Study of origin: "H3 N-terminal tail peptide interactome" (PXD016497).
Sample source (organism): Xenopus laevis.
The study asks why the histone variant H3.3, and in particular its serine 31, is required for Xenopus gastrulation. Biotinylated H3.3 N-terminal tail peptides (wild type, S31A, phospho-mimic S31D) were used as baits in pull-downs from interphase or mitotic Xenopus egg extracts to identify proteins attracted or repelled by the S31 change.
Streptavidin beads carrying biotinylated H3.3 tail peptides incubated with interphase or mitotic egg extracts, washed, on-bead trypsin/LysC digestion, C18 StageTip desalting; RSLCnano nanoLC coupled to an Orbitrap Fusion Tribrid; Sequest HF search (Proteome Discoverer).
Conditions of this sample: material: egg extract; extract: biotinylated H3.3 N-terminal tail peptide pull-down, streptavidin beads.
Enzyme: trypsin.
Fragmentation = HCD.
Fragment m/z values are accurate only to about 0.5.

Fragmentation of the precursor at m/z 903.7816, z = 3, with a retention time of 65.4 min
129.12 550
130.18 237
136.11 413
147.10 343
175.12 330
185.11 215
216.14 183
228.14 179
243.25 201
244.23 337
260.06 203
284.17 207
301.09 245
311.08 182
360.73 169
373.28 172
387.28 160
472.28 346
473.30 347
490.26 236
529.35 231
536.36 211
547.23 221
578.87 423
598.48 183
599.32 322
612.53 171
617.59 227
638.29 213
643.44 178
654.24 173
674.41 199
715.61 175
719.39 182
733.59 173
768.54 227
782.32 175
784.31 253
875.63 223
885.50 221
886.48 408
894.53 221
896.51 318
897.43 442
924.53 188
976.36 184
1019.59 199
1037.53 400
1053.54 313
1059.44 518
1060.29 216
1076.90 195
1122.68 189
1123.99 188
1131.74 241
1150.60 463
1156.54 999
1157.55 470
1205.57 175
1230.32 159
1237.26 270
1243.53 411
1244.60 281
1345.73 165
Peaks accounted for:
y1 +K 147.10
y2 +I 260.06
y3 +I 373.28
y4 +Y 536.36
y6 +DM 782.32
y7 +N 896.51
y8 +Y 1059.44
y9 +P 1156.54
y9++ 578.87
y10 +S 1243.53
y21++ 1205.57
b3 +GNE 301.09
b6 +VQA 599.32
b9 +HST 924.53
b10 +L 1037.53
b11 +L 1150.60
y1-H2O 129.12
b3-NH3 284.17
b7-NH3 719.39
b10-H2O 1019.59
b13-H2O++ 674.41
b15-H2O++ 768.54
Imm-Y 136.11
y8 isotope 1060.29
y9 isotope 1157.55
y10 isotope 1244.60
Top candidate: GNEVQAHSTLLSQTSPYNDMYIIK 99%
Monoisotopic mass: 2708.3116 Da
Precursor error: +4.2 ppm
Matched intensity: 49%
Bond coverage: 14 of 23
Measured neutral mass: 2708.323 Da
Order not shown by the fragments: G1-E3, V4-A6, H7-T9, S12-T14, D19-M20